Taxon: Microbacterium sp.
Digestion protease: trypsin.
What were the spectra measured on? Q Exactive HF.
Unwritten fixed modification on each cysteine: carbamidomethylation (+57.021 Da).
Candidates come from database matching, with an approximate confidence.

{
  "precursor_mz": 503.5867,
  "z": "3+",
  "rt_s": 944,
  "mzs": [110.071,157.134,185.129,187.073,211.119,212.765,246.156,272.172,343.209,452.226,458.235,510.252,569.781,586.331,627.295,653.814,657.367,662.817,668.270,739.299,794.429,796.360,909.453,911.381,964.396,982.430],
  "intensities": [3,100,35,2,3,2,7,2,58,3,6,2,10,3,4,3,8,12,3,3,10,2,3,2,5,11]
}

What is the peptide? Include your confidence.
ALADTQDHAKDARP - very high, 99%

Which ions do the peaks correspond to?
272.172 = y2; 343.209 = y3; 458.235 = y4; 586.331 = y5; 657.367 = y6; 794.429 = y7; 909.453 = y8; 569.781 = y10^2; 627.295 = y11^2; 662.817 = y12^2; 185.129 = b2; 510.252 = y9-18^2; 653.814 = y12-18^2; 157.134 = a2; 187.073 = int AD; 452.226 = int DHAK; 110.071 = imm. H